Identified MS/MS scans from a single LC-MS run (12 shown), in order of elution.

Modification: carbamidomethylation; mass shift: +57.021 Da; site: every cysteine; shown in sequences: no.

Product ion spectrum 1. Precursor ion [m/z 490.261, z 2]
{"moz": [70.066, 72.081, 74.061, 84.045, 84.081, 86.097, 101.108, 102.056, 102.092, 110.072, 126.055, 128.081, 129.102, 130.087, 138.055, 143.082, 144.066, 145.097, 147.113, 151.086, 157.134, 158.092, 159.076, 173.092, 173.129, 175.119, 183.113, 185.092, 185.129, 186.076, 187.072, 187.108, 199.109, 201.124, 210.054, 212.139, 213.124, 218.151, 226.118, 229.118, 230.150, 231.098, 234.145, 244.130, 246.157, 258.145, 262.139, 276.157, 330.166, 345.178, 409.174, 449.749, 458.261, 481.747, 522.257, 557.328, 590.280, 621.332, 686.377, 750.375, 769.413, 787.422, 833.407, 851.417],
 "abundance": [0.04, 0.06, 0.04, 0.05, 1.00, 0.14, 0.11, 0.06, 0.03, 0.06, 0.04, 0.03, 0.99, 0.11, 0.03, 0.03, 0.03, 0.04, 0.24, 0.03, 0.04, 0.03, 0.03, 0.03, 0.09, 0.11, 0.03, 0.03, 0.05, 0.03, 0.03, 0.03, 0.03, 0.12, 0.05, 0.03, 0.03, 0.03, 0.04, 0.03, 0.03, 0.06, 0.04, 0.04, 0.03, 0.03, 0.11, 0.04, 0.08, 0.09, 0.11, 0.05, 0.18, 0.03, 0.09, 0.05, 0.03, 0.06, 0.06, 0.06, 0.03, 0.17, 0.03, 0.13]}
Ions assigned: 72.081 [imm. V], 74.061 [imm. T], 84.045 [imm. E-H2O], 84.081 [imm. K-NH3], 86.097 [imm. L/I], 101.108 [a1], 102.056 [imm. E], 129.102 [y1-H2O], 130.087 [y1-NH3], 147.113 [y1], 212.139 [b2-H2O], 213.124 [b2-NH3], 230.150 [b2], 244.130 [y2-H2O], 262.139 [y2], 330.166 [int. TEV], 345.178 [y3-CH4SO], 409.174 [y3], 458.261 [b4], 481.747 [p-NH3^2], 522.257 [y4], 557.328 [y5-CH4SO], 621.332 [y5], 750.375 [y6], 769.413 [b7-CH4SO], 787.422 [y7-CH4SO], 833.407 [b7], 851.417 [y7]
Proposed peptides: {"KTEVLM[Oxidation]DK": 0.99}
Modifications: oxidation on M6
Calculated mass: 978.5056 Da
Share of listed intensity explained: 73%
Taxon: Caenorhabditis elegans

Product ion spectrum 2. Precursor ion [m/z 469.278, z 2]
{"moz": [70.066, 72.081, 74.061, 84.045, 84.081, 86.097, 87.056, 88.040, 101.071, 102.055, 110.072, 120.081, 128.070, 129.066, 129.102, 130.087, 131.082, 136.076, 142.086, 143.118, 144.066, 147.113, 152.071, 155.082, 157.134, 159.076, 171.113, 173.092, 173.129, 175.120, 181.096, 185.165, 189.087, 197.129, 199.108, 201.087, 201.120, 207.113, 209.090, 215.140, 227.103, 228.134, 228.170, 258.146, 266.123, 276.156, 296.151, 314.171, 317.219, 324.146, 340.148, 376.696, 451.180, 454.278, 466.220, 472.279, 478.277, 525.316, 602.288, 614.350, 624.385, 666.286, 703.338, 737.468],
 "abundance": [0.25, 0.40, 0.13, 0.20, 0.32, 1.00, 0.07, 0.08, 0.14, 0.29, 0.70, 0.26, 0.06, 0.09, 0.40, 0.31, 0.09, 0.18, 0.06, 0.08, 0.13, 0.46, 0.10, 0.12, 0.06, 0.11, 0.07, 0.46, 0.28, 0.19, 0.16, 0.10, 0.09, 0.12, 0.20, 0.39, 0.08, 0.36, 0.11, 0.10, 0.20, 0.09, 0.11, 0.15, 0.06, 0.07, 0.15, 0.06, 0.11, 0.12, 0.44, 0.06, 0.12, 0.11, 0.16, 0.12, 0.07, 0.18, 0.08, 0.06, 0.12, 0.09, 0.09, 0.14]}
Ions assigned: 72.081 [imm. V], 84.045 [imm. E-H2O], 84.081 [imm. K-NH3], 86.097 [imm. L/I], 102.055 [imm. E], 110.072 [imm. H], 129.102 [y1-H2O], 130.087 [y1-NH3], 147.113 [y1], 173.092 [a2], 201.087 [b2], 266.123 [int. AHG], 314.171 [b3], 317.219 [y3], 454.278 [y4], 525.316 [y5], 624.385 [y6], 737.468 [y7]
Proposed peptides: {"AELVAHGIK": 0.99}
Modifications: none
Calculated mass: 936.5393 Da
Share of listed intensity explained: 49%
Taxon: Caenorhabditis elegans

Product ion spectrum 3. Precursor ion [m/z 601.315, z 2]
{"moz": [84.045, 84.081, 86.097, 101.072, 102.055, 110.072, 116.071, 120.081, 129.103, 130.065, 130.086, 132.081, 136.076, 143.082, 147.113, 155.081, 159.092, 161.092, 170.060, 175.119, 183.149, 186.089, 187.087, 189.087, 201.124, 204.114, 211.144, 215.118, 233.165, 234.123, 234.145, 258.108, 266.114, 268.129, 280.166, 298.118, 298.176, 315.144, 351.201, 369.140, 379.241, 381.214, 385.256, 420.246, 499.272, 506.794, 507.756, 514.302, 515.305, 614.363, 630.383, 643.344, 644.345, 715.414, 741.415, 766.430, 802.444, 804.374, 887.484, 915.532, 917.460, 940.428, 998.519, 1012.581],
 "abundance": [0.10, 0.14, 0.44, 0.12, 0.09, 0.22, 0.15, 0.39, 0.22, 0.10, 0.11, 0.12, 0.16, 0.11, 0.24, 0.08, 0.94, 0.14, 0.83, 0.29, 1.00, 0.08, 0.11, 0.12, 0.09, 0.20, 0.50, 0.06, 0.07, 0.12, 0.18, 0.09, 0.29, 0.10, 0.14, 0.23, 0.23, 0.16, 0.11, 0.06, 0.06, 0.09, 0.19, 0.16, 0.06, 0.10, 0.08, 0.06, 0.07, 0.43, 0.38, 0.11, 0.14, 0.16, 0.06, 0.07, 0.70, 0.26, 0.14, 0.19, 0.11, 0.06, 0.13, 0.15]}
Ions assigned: 84.045 [imm. E-H2O], 84.081 [imm. K-NH3], 86.097 [imm. L/I], 101.072 [imm. Q], 102.055 [imm. E], 129.103 [y1-H2O], 130.086 [y1-NH3], 147.113 [y1], 159.092 [imm. W], 234.145 [y2], 280.166 [int. PLS-H2O], 298.118 [b2-NH3], 298.176 [int. PLS], 315.144 [b2], 420.246 [y4], 499.272 [y9-H2O^2], 630.383 [y6], 741.415 [y7-NH3], 887.484 [y8], 998.519 [y9-NH3]
Proposed peptides: {"WQEQPLSVSK": 0.99}
Modifications: none
Calculated mass: 1200.6139 Da
Share of listed intensity explained: 33%
Taxon: Caenorhabditis elegans

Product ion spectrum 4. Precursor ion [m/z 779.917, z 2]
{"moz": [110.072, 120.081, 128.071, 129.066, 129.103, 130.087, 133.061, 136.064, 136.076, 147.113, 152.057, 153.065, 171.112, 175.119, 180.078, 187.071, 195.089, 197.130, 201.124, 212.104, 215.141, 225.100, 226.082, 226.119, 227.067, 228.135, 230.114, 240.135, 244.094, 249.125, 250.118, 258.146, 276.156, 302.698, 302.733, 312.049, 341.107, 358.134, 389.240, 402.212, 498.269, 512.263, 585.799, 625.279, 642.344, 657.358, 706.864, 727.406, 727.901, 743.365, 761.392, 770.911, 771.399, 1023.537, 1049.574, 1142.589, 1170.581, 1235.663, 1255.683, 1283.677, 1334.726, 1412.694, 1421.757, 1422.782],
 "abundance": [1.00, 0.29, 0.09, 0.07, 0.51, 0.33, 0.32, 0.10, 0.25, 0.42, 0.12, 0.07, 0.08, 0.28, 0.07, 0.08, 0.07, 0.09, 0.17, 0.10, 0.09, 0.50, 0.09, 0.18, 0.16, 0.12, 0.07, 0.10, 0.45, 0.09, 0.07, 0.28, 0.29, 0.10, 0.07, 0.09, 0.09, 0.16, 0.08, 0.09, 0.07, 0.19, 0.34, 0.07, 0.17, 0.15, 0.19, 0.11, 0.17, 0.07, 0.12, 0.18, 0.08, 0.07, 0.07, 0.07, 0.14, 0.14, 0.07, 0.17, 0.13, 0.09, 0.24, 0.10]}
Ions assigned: 110.072 [imm. H], 120.081 [imm. F], 129.103 [y1-H2O], 130.087 [y1-NH3], 147.113 [y1], 225.100 [b2], 258.146 [y2-H2O], 276.156 [y2], 389.240 [y3], 512.263 [b9^2], 585.799 [b10^2], 642.344 [b11^2], 706.864 [b12^2], 770.911 [p-H2O^2], 771.399 [p-NH3^2], 1023.537 [b9], 1049.574 [y8], 1142.589 [a10], 1170.581 [b10], 1235.663 [y10], 1255.683 [a11], 1283.677 [b11], 1334.726 [y11], 1412.694 [b12], 1421.757 [y12]
Proposed peptides: {"HSVSVDREIFIEK": 0.99}
Modifications: none
Calculated mass: 1557.8151 Da
Share of listed intensity explained: 56%
Taxon: Caenorhabditis elegans

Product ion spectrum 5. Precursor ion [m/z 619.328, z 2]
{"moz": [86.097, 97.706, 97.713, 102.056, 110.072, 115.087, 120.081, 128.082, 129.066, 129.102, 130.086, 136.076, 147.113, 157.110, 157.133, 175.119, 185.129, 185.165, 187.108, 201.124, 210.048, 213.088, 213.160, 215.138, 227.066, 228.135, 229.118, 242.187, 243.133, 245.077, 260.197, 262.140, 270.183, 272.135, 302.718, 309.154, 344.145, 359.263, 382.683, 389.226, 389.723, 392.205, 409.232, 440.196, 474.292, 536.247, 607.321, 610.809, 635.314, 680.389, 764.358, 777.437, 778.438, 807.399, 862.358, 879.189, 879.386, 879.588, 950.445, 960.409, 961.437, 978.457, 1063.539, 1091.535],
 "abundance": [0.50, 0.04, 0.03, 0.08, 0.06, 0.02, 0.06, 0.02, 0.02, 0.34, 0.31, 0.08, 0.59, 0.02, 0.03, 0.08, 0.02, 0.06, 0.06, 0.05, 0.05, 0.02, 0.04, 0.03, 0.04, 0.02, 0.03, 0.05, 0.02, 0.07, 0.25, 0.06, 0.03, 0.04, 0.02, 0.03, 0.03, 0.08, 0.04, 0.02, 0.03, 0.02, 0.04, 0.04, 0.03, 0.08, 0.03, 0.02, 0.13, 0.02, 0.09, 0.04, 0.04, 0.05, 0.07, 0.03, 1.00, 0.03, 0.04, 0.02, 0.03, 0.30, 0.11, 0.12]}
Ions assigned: 86.097 [imm. L/I], 102.056 [imm. E], 129.102 [y1-H2O], 130.086 [y1-NH3], 136.076 [imm. Y], 147.113 [y1], 185.165 [int. VL-CO], 201.124 [int. TV], 213.160 [int. VL], 227.066 [int. ED-H2O], 229.118 [int. VE], 242.187 [y2-H2O], 245.077 [int. ED], 260.197 [y2], 272.135 [b2], 309.154 [b5-H2O^2], 344.145 [int. VED], 359.263 [y3], 382.683 [b6^2], 440.196 [b7^2], 474.292 [y4], 536.247 [b4], 607.321 [a5], 610.809 [p-NH3^2], 635.314 [b5], 764.358 [b6], 862.358 [b7-NH3], 879.386 [b7], 978.457 [b8], 1063.539 [y9-H2O], 1091.535 [b9]
Proposed peptides: {"RDYTVEDVLK": 0.99}
Modifications: none
Calculated mass: 1236.6350 Da
Share of listed intensity explained: 81%
Taxon: Caenorhabditis elegans

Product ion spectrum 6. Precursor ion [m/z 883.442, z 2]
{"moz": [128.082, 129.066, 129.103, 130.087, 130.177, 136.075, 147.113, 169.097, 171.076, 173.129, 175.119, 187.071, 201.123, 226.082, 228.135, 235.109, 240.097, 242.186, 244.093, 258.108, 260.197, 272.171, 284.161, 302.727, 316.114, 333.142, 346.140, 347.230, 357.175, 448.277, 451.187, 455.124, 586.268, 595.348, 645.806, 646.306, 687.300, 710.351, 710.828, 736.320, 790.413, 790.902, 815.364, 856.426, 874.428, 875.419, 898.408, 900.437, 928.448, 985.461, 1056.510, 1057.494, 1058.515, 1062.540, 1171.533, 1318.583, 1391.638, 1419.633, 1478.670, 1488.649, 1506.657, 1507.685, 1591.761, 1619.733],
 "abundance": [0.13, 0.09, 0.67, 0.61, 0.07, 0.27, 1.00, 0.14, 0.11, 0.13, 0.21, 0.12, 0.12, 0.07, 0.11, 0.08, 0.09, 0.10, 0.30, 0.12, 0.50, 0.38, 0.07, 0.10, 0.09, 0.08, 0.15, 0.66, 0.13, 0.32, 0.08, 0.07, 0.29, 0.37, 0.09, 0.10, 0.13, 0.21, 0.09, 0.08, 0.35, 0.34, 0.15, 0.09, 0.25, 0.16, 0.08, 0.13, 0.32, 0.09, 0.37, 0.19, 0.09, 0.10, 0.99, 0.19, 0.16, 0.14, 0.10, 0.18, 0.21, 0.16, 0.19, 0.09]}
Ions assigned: 129.103 [y1-H2O], 130.087 [y1-NH3], 147.113 [y1], 173.129 [int. SL-CO], 187.071 [b2], 201.123 [int. SL], 240.097 [int. EQ-H2O], 242.186 [y2-H2O], 244.093 [int. QD], 258.108 [int. EQ], 260.197 [y2], 316.114 [b3], 347.230 [y3], 357.175 [int. LQD], 448.277 [y4], 586.268 [b10^2], 595.348 [y5], 687.300 [b6], 790.413 [y13^2], 815.364 [b7], 874.428 [p-H2O^2], 928.448 [b8], 1056.510 [b9], 1062.540 [y9-NH3], 1171.533 [b10], 1318.583 [b11], 1419.633 [b12], 1488.649 [b13-H2O], 1506.657 [b13]
Proposed peptides: {"ADEQSRQLQDFTSLK": 0.99}
Modifications: none
Calculated mass: 1764.8642 Da
Share of listed intensity explained: 66%
Taxon: Caenorhabditis elegans

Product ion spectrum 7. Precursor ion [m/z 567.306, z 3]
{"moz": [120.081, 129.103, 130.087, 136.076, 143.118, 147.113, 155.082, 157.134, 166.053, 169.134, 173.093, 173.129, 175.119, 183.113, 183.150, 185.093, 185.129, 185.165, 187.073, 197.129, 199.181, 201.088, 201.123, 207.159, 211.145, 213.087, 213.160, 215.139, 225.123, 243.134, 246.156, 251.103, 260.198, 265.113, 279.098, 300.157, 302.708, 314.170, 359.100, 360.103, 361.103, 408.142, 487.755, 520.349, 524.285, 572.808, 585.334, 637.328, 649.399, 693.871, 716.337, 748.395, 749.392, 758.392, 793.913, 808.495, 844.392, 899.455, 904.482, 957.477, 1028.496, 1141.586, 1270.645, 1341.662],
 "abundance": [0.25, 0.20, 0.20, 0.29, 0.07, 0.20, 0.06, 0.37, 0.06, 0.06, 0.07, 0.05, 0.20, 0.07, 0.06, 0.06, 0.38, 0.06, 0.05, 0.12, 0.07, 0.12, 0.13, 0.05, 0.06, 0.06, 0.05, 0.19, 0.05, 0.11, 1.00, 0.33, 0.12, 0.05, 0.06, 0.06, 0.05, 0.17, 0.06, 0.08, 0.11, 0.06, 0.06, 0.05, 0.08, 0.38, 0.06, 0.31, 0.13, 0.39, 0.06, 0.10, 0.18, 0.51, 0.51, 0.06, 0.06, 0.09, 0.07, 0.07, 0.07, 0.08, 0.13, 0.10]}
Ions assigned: 157.134 [a2], 173.093 [int. AE-CO], 175.119 [y1], 185.129 [b2], 187.073 [int. EG], 201.088 [int. AE], 215.139 [int. EL-CO], 225.123 [int. EL-H2O], 243.134 [int. EL], 246.156 [y2], 300.157 [int. LEG], 314.170 [b3], 487.755 [y8^2], 572.808 [y10^2], 637.328 [y11^2], 693.871 [y12^2], 716.337 [y6-NH3], 749.392 [y13-H2O^2], 758.392 [y13^2], 793.913 [y14^2], 844.392 [y7-NH3], 957.477 [y8-NH3]
Proposed peptides: {"IAELEGLLQSERDAR": 0.99}
Modifications: none
Calculated mass: 1698.8901 Da
Share of listed intensity explained: 56%
Taxon: Caenorhabditis elegans

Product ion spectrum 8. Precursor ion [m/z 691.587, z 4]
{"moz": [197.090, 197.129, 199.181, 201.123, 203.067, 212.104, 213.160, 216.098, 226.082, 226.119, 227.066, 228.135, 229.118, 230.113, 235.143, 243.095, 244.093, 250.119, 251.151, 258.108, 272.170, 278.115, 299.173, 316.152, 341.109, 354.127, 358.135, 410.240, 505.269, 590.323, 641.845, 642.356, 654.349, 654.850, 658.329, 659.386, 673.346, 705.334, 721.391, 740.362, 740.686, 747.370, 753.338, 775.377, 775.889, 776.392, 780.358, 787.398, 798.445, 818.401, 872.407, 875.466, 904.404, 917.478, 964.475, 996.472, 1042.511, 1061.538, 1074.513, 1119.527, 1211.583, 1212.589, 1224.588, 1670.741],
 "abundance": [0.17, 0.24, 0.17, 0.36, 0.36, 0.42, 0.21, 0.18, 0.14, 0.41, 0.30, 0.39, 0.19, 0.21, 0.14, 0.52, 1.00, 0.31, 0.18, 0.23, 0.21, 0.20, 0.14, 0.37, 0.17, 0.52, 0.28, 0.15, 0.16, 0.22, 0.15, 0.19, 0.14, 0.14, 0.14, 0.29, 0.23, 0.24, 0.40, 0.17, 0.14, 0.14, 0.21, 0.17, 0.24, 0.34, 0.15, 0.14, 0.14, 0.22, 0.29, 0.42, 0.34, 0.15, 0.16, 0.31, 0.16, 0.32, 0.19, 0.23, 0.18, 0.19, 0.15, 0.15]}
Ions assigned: 203.067 [b2], 212.104 [int. ASA-H2O], 228.135 [int. AGV], 230.113 [int. ASA], 299.173 [int. AAGV], 316.152 [b3], 642.356 [y5-NH3], 659.386 [y5], 740.362 [y19^3], 875.466 [y7], 904.404 [y14^2], 964.475 [y16-CH4SO^2], 996.472 [y16^2], 1061.538 [y8], 1074.513 [y18^2], 1224.588 [y9], 1670.741 [y13]
Proposed peptides: {"SDIASAAGVALHGQNM[Oxidation]YWTDNRLEK": 0.90}
Modifications: oxidation on M16
Calculated mass: 2762.3082 Da
Share of listed intensity explained: 29%
Taxon: Caenorhabditis elegans

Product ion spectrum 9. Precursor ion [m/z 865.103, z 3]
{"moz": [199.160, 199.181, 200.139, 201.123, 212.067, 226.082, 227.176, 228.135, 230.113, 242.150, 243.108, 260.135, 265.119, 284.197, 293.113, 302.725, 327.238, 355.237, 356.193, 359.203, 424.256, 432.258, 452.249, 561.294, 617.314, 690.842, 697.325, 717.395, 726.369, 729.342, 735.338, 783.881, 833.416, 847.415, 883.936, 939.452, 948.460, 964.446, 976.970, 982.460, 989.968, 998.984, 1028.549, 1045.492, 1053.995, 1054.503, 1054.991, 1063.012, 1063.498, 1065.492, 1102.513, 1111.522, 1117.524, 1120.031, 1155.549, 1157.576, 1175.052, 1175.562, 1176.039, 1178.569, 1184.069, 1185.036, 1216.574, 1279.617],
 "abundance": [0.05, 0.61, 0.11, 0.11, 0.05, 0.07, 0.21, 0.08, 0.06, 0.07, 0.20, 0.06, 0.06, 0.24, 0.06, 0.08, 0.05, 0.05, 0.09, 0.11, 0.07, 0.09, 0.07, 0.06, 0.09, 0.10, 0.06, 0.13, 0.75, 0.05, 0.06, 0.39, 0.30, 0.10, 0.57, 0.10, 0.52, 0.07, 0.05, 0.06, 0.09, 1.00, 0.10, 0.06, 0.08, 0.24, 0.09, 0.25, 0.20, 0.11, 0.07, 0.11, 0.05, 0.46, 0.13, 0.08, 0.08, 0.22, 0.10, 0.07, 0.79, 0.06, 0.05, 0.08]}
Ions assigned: 199.181 [a2], 201.123 [int. TV], 227.176 [b2], 228.135 [int. GVA], 230.113 [int. QT], 242.150 [int. IGA], 243.108 [int. NQ], 284.197 [b3], 327.238 [a4], 355.237 [b4], 356.193 [int. IGAN], 359.203 [y6^2], 432.258 [y4], 452.249 [b5-NH3], 561.294 [y5], 617.314 [y12^2], 690.842 [y13^2], 717.395 [y6], 726.369 [y14^2], 783.881 [y15^2], 833.416 [y16^2], 883.936 [y17^2], 939.452 [y18-H2O^2], 948.460 [y18^2], 989.968 [y19-H2O^2], 998.984 [y19^2], 1053.995 [y20-H2O^2], 1054.503 [y20-NH3^2], 1063.012 [y20^2], 1111.522 [y21-NH3^2], 1120.031 [y21^2], 1155.549 [y22^2], 1175.052 [y23-H2O^2], 1175.562 [y23-NH3^2], 1184.069 [y23^2], 1216.574 [y12-NH3]
Proposed peptides: {"LIGANQTETVDAFSSGVADREASVR": 0.99}
Modifications: none
Calculated mass: 2592.2780 Da
Share of listed intensity explained: 80%
Taxon: Caenorhabditis elegans

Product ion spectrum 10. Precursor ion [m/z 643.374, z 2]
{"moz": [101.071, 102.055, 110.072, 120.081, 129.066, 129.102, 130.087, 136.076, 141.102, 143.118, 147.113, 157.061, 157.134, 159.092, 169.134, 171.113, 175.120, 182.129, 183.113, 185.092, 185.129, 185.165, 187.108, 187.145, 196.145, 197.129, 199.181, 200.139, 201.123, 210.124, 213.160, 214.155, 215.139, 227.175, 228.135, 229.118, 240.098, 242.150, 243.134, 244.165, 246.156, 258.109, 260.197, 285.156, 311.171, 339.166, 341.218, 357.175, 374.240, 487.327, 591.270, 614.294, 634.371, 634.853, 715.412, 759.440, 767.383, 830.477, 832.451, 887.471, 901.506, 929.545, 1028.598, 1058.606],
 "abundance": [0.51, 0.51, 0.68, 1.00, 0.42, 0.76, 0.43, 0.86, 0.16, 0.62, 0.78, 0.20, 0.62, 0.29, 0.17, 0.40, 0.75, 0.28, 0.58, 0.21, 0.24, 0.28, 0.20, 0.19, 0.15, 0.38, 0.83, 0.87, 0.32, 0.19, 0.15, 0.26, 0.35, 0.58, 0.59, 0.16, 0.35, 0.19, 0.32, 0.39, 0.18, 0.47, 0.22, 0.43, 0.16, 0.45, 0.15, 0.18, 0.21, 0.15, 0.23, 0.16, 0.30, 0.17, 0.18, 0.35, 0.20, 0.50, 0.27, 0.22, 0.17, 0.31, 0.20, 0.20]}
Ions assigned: 101.071 [a1], 102.055 [imm. E], 129.102 [y1-H2O], 130.087 [y1-NH3], 147.113 [y1], 200.139 [a2], 210.124 [b2-H2O], 228.135 [b2], 260.197 [y2], 339.166 [int. EIN-H2O], 341.218 [b3], 357.175 [int. EIN], 374.240 [y3], 487.327 [y4], 634.371 [p-H2O^2], 634.853 [p-NH3^2], 1058.606 [y9]
Proposed peptides: {"QVLLESEINLK": 0.99}
Modifications: none
Calculated mass: 1284.7289 Da
Share of listed intensity explained: 29%
Taxon: Caenorhabditis elegans

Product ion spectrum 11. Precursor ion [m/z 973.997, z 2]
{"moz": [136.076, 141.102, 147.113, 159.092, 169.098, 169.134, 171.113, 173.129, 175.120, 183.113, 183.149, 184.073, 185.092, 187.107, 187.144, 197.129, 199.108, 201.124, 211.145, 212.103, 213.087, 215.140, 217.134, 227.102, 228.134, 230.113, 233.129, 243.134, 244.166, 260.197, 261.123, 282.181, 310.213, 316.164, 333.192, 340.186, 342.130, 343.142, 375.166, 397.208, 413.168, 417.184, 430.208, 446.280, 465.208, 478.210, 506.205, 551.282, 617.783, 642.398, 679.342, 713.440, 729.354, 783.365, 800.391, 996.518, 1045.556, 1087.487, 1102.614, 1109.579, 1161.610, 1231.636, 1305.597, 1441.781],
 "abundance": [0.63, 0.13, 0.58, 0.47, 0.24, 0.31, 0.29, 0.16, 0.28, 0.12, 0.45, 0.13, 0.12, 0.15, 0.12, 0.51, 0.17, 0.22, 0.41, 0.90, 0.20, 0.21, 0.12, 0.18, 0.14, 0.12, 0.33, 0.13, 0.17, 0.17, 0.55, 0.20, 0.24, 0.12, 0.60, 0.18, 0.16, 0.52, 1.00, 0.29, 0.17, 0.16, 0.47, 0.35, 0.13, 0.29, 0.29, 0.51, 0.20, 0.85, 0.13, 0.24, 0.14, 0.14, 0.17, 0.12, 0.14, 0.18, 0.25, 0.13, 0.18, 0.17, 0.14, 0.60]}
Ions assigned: 136.076 [imm. Y], 141.102 [int. AP-CO], 147.113 [y1], 159.092 [imm. W], 169.098 [int. AP], 169.134 [int. PV-CO], 183.149 [int. PI-CO], 197.129 [int. PV], 211.145 [int. PI], 212.103 [int. PN], 215.140 [int. IE-CO], 233.129 [a2], 243.134 [int. IE], 261.123 [b2], 310.213 [int. PVL], 316.164 [y2-NH3], 333.192 [y2], 340.186 [int. PIE], 343.142 [int. PNM], 375.166 [b3], 397.208 [int. PIEG], 430.208 [int. NFAP], 446.280 [y3], 478.210 [a4], 506.205 [b4], 642.398 [y5], 713.440 [y6], 1087.487 [b10], 1102.614 [y10], 1231.636 [y11], 1305.597 [b12], 1441.781 [y13]
Proposed peptides: {"YPNMPIEGANFAPVLWK": 0.99}
Modifications: none
Calculated mass: 1945.9760 Da
Share of listed intensity explained: 70%
Taxon: Caenorhabditis elegans

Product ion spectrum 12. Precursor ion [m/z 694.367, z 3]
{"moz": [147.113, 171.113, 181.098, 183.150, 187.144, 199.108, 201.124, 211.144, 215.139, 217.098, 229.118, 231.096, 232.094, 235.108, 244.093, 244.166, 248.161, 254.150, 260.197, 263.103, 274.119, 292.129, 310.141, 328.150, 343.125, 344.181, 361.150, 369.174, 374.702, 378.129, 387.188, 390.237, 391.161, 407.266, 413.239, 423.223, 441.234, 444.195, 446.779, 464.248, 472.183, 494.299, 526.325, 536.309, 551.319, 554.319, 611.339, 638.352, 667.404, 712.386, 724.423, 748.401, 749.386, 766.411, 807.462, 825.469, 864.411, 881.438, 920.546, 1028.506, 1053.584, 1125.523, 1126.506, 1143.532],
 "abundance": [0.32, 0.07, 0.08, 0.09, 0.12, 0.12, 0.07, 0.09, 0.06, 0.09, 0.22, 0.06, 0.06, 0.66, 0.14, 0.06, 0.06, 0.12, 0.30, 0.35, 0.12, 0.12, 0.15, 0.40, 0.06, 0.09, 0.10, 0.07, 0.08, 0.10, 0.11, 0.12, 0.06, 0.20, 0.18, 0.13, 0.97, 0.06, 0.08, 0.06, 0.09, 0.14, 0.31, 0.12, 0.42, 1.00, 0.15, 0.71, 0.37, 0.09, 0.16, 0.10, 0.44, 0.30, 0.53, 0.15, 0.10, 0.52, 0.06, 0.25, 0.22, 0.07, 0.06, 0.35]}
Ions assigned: 147.113 [y1], 171.113 [int. IG], 181.098 [int. PT-H2O], 183.150 [a2], 187.144 [int. TI-CO], 199.108 [int. PT], 201.124 [int. ID-CO], 211.144 [b2], 215.139 [int. TI], 217.098 [int. SF-H2O], 229.118 [int. ID], 231.096 [int. TE], 232.094 [int. SGS], 235.108 [int. SF], 244.093 [int. DQ], 260.197 [y2], 263.103 [int. DF], 274.119 [int. GSF-H2O], 292.129 [int. GSF], 310.141 [int. PTE-H2O], 328.150 [int. PTE], 344.181 [int. TEL], 374.702 [y7-H2O^2], 378.129 [int. DFD], 387.188 [int. GTID], 390.237 [y3-NH3], 391.161 [int. FDQ], 407.266 [y3], 413.239 [a4], 423.223 [b4-H2O], 441.234 [b4], 494.299 [y4], 526.325 [a5], 536.309 [b5-H2O], 551.319 [y5], 554.319 [b5], 611.339 [int. PTELIG], 638.352 [y6], 667.404 [b6], 724.423 [b7], 748.401 [y7-H2O], 749.386 [y7-NH3], 766.411 [y7], 807.462 [b8-H2O], 825.469 [b8], 864.411 [y8-NH3], 881.438 [y8], 920.546 [b9-H2O], 1028.506 [y9], 1053.584 [b10], 1125.523 [y10-H2O], 1126.506 [y10-NH3], 1143.532 [y10]
Proposed peptides: {"IPTELIGTIDFDQSGSFLK": 0.99}
Modifications: none
Calculated mass: 2080.0728 Da
Share of listed intensity explained: 93%
Taxon: Caenorhabditis elegans

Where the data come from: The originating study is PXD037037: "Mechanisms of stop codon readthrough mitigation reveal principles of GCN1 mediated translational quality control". Species listed for the study: Caenorhabditis elegans and Homo sapiens. Protein cleavage by trypsin. Acquisition details: instrument Q Exactive HF, fragmentation HCD.